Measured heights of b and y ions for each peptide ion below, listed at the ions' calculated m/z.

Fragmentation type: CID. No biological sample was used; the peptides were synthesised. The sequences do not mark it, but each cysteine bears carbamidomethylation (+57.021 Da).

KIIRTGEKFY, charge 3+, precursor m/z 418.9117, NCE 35
182.0812 [130] (y1)
329.1496 [130] (y2)
450.7323 [43] (y7(2+))
463.7927 [130] (b8(2+))
507.2744 [630] (y8(2+))
537.3269 [304] (b9(2+))
563.8164 [999] (y9(2+))
798.4832 [65] (b7)

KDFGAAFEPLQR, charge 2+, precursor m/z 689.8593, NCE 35
244.1292 [120] (b2)
303.1775 [30] (y2)
391.1976 [140] (b3)
416.2616 [30] (y3)
430.7349 [20] (y7(2+))
448.2191 [40] (b4)
466.2534 [20] (y8(2+))
513.3143 [999] (y4)
519.2562 [170] (b5)
538.7742 [10] (b10(2+))
568.2984 [20] (y10(2+))
590.2933 [200] (b6)
625.8118 [30] (y11(2+))
642.3569 [430] (y5)
737.3617 [150] (b7)
789.4254 [859] (y6)
860.4625 [839] (y7)
866.4043 [370] (b8)
931.4996 [240] (y8)
988.5211 [450] (y9)
1076.5411 [40] (b10)
1135.5895 [490] (y10)
1204.5997 [80] (b11)
1250.6165 [480] (y11)

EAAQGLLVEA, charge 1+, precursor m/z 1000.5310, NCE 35
400.1827 [10] (b4)
570.2882 [110] (b6)
601.3555 [30] (y6)
683.3723 [340] (b7)
729.4141 [90] (y7)
782.4407 [999] (b8)
800.4512 [100] (y8)
911.4833 [969] (b9)

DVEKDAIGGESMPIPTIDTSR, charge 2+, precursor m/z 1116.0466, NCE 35
363.1987 [110] (y3)
472.2402 [40] (b4)
478.2256 [70] (y4)
507.7405 [10] (b10(2+))
587.2672 [140] (b5)
591.3097 [30] (y5)
658.3043 [70] (b6)
692.3574 [30] (y6)
770.3716 [20] (b15(2+))
771.3883 [180] (b7)
787.3981 [30] (y15(2+))
789.4101 [999] (y7)
822.9167 [20] (y16(2+))
828.4098 [40] (b8)
880.4302 [10] (y17(2+))
885.4312 [20] (b9)
902.4942 [40] (y8)
944.4777 [170] (y18(2+))
985.4748 [20] (b19(2+))
999.5469 [909] (y9)
1008.9990 [110] (y19(2+))
1014.4738 [150] (b10)
1058.5332 [300] (y20(2+))
1101.5059 [80] (b11)
1130.5874 [180] (y10)
1217.6195 [360] (y11)
1232.5464 [230] (b12)
1329.5991 [30] (b13)
1346.6620 [90] (y12)
1403.6835 [190] (y13)
1442.6832 [480] (b14)
1460.7050 [819] (y14)
1573.7891 [200] (y15)
1640.7836 [20] (b16)
1644.8262 [190] (y16)
1753.8677 [70] (b17)
1759.8531 [80] (y17)
1868.8947 [130] (b18)

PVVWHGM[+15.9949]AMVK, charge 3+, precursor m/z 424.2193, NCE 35
147.1128 [37] (y1)
197.1284 [111] (b2)
246.1812 [25] (y2)
296.1969 [136] (b3)
310.1712 [86] (b5(2+))
338.6819 [25] (b6(2+))
395.1909 [222] (y7(2+))
412.1996 [25] (b7(2+))
448.2588 [111] (y4)
488.2306 [160] (y8(2+))
513.2384 [62] (b9(2+))
537.7648 [999] (y9(2+))
562.7726 [25] (b10(2+))
587.2990 [419] (y10(2+))
595.2942 [12] (y5)
652.3157 [123] (y6)
789.3746 [49] (y7)
1025.4696 [25] (b9)

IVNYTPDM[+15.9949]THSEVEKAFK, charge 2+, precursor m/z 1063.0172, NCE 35
365.2183 [38] (y3)
493.3133 [38] (y4)
591.3137 [115] (b5)
622.3559 [77] (y5)
702.8087 [154] (b12(2+))
721.4243 [115] (y6)
767.8640 [269] (y13(2+))
803.3934 [77] (b7)
816.8641 [38] (b14(2+))
818.3878 [192] (y14(2+))
850.4669 [77] (y7)
899.9194 [115] (y15(2+))
916.4302 [307] (b16(2+))
937.4989 [192] (y8)
956.9409 [307] (y16(2+))
989.9644 [461] (b17(2+))
1006.4751 [77] (y17(2+))
1074.5579 [77] (y9)
1175.6055 [77] (y10)
1188.5354 [77] (b10)
1322.6409 [307] (y11)
1404.6100 [269] (b12)
1503.6785 [115] (b13)
1534.7206 [999] (y13)
1632.7211 [154] (b14)
1635.7683 [154] (y14)
1760.8159 [115] (b15)

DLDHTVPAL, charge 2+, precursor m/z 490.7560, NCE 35
203.1390 [20] (y2)
229.1183 [10] (b2)
300.1918 [869] (y3)
389.6901 [70] (b7(2+))
425.2087 [450] (b8(2+))
481.2041 [40] (b4)
637.3668 [20] (y6)
681.3203 [999] (b6)
752.3937 [20] (y7)
778.3730 [20] (b7)
849.4101 [280] (b8)

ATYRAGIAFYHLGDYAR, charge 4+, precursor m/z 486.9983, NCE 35
173.0921 [30] (b2)
367.2032 [30] (b7(2+))
381.1857 [30] (y9(3+))
402.7218 [30] (b8(2+))
404.8647 [120] (y10(3+))
409.2194 [10] (y3)
416.2090 [20] (y7(2+))
442.5594 [20] (y11(3+))
476.2560 [10] (b9(2+))
497.7407 [50] (y8(2+))
537.2793 [30] (y14(3+))
571.2749 [110] (y9(2+))
581.2678 [30] (y5)
591.6337 [999] (y15(3+))
606.7935 [150] (y10(2+))
620.3151 [30] (b6)
625.3163 [130] (y16(3+))
626.3171 [20] (b11(2+))
663.3355 [20] (y11(2+))
694.3519 [10] (y6)
733.3992 [40] (b7)

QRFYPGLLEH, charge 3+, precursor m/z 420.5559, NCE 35
156.0768 [390] (y1)
199.6053 [20] (y3(2+))
256.1474 [100] (y4(2+))
284.6581 [370] (y5(2+))
285.1194 [90] (y2)
298.1530 [160] (b4(2+))
333.1845 [959] (y6(2+))
346.6794 [330] (b5(2+))
375.1901 [240] (b6(2+))
398.2034 [619] (y3)
414.7162 [999] (y7(2+))
432.2354 [539] (b3)
488.2504 [230] (y8(2+))
511.2875 [180] (y4)
552.7955 [110] (b9(2+))
566.3009 [70] (y9(2+))
568.3090 [320] (y5)
595.2987 [559] (b4)
665.3617 [280] (y6)
692.3515 [10] (b5)
749.3729 [70] (b6)

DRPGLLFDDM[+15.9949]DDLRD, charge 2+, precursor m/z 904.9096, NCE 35
272.1353 [10] (b2)
403.2299 [420] (y3)
518.2569 [130] (y4)
652.3777 [10] (b6)
703.7983 [10] (b12(2+))
760.3403 [10] (b13(2+))
769.3456 [30] (y13(2+))
780.3193 [220] (y6)
799.4461 [70] (b7)
838.3909 [270] (b14(2+))
847.3961 [999] (y14(2+))
895.3462 [110] (y7)
914.4730 [300] (b8)
1010.3731 [20] (y8)
1029.5000 [290] (b9)
1157.4415 [10] (y9)
1176.5354 [20] (b10)
1291.5624 [140] (b11)
1406.5892 [330] (b12)
1440.6311 [30] (y12)
1537.6840 [40] (y13)

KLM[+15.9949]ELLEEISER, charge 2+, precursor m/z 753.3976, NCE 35
391.1936 [278] (y3)
504.2776 [444] (y4)
518.2643 [55] (b4)
631.3484 [166] (b5)
632.8081 [111] (y10(2+))
633.3203 [500] (y5)
689.3502 [278] (y11(2+))
744.4324 [999] (b6)
762.3629 [666] (y6)
873.4750 [166] (b7)
875.4469 [888] (y7)
988.5309 [500] (y8)
1002.5176 [222] (b8)
1115.6017 [111] (b9)
1117.5735 [500] (y9)
1264.6089 [389] (y10)
1331.6763 [111] (b11)
1377.6930 [278] (y11)

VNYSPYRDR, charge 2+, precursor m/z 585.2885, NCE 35
175.1190 [180] (y1)
214.1186 [140] (b2)
290.1459 [50] (y2)
353.6852 [90] (y5(2+))
377.1819 [80] (b3)
397.2012 [120] (y6(2+))
446.2470 [40] (y3)
464.2140 [40] (b4)
478.7329 [240] (y7(2+))
498.2327 [10] (b8(2+))
535.7543 [180] (y8(2+))
561.2667 [30] (b5)
706.3631 [90] (y5)
793.3951 [60] (y6)
880.4312 [50] (b7)
956.4584 [30] (y7)
995.4581 [999] (b8)

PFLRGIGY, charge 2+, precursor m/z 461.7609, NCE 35
182.0812 [847] (y1)
239.1026 [607] (y2)
245.1284 [670] (b2)
283.1583 [25] (y5(2+))
286.1712 [76] (b5(2+))
339.7003 [13] (y6(2+))
342.7132 [139] (b6(2+))
352.1867 [25] (y3)
358.2125 [430] (b3)
371.2239 [443] (b7(2+))
409.2082 [63] (y4)
413.2345 [38] (y7(2+))
514.3137 [139] (b4)
565.3093 [240] (y5)
571.3351 [215] (b5)
678.3933 [999] (y6)
684.4191 [329] (b6)
741.4406 [240] (b7)
825.4617 [126] (y7)